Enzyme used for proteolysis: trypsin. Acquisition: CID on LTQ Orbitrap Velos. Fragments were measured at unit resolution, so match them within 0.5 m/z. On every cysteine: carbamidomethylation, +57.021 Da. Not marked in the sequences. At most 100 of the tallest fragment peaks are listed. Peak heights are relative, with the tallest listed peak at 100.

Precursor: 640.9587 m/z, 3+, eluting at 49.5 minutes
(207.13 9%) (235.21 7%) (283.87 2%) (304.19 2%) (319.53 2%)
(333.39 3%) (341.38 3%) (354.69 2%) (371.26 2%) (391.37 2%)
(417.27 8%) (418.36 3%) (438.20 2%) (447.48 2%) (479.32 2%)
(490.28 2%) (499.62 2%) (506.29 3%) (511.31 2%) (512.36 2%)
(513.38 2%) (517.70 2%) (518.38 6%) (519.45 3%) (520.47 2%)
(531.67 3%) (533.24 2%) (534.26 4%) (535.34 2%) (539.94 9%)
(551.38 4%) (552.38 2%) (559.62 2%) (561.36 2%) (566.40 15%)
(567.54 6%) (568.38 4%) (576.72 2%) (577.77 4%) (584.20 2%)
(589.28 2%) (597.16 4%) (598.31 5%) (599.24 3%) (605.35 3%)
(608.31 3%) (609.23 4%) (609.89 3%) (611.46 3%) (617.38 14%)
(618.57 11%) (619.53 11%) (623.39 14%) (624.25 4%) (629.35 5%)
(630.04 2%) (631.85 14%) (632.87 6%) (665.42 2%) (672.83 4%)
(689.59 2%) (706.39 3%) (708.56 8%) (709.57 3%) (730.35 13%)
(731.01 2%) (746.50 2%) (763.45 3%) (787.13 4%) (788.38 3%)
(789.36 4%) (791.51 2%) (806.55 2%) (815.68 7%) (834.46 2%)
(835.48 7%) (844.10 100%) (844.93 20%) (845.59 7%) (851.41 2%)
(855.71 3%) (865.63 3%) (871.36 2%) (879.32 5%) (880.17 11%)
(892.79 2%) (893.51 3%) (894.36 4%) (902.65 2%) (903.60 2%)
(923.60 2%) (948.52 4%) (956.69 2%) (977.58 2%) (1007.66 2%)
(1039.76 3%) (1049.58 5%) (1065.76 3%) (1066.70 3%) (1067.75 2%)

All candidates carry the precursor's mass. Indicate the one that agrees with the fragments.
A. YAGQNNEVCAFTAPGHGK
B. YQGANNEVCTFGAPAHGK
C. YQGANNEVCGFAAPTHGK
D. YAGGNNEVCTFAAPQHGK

Candidate D: YAGGNNEVCTFAAPQHGK. b and y ions matched to peaks: 8 for A, 6 for B, 6 for C and 17 for D.

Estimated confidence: 0.99
Marked peaks:
y3	341.38
y5	566.40
y7	708.56
y9	956.69
y16^2	844.10
b7	706.39
y6-18	619.53
a2	207.13
y5 M+1	567.54
y7 M+1	709.57